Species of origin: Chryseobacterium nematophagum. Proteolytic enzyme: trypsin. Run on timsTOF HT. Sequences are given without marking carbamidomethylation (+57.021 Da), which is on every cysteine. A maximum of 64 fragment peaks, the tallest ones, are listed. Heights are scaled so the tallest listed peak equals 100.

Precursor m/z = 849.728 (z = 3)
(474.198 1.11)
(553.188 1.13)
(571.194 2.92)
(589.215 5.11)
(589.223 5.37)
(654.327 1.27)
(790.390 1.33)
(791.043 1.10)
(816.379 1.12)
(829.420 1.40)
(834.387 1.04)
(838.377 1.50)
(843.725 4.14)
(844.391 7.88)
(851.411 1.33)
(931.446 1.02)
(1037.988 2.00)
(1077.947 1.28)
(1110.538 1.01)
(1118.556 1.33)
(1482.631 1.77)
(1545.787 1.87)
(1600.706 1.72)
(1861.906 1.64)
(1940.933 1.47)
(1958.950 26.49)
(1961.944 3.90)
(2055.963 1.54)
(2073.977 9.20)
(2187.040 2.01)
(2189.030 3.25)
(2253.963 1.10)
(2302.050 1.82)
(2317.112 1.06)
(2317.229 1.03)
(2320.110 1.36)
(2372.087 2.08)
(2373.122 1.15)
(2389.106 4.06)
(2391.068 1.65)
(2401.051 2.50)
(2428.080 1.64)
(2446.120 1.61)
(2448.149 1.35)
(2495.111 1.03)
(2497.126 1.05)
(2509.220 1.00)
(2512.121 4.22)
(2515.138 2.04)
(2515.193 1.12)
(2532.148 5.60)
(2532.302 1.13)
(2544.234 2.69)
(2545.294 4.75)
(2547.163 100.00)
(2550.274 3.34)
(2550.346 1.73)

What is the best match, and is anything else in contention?
TGSNNDPSDNTGLAHYLEHMVFK (99%)

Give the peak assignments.
| m/z | ion |
|---|---|
| 474.198 | b5 |
| 589.223 | b6 |
| 790.390 | y6 |
| 843.725 | precursor-H2O³⁺ |
| 931.446 | y16²⁺ |
| 1077.947 | b20²⁺ |
| 1545.787 | y13 |
| 1861.906 | y16 |
| 1940.933 | y17-H2O |
| 1958.950 | y17 |
| 2055.963 | y18-H2O |
| 2073.977 | y18 |
| 2253.963 | b21 |
| 2302.050 | y20 |
| 2372.087 | y21-NH3 |
| 2389.106 | y21 |
| 2401.051 | b22 |
| 2428.080 | y22-H2O |
| 2446.120 | y22 |
| 2547.163 | precursor |

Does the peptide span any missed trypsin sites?
Count: 0.

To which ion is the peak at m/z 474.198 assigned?
m/z 474.198 is identified as b5, representing the first 5 residues (TGSNN), charge 1+.